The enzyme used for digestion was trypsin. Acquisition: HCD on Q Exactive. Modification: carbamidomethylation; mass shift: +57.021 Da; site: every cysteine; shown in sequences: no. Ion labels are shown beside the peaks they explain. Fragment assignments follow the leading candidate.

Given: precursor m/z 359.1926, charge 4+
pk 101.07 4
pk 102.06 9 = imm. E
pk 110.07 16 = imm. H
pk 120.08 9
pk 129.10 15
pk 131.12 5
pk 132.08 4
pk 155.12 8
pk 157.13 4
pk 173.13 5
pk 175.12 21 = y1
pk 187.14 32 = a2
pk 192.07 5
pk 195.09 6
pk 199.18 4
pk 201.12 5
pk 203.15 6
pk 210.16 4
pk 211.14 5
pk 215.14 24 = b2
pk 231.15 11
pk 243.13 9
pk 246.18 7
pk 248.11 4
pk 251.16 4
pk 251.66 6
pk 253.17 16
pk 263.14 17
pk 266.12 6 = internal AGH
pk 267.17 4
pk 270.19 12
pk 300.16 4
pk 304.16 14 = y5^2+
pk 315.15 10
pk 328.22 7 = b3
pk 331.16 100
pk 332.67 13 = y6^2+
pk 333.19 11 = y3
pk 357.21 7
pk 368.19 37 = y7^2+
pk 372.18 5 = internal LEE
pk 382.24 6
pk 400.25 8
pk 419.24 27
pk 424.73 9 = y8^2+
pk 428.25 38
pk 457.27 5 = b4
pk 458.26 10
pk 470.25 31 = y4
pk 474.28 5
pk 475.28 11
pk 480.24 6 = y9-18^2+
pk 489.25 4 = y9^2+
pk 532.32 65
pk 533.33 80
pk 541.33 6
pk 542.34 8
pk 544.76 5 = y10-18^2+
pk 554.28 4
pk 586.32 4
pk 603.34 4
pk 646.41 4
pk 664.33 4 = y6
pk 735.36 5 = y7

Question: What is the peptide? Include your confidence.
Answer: TLLEELAGHHSAR
P(correct): 99%

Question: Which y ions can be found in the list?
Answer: y1, y3, y4, y5, y6, y7, y8 and y9.

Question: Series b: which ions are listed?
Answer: b2, b3 and b4.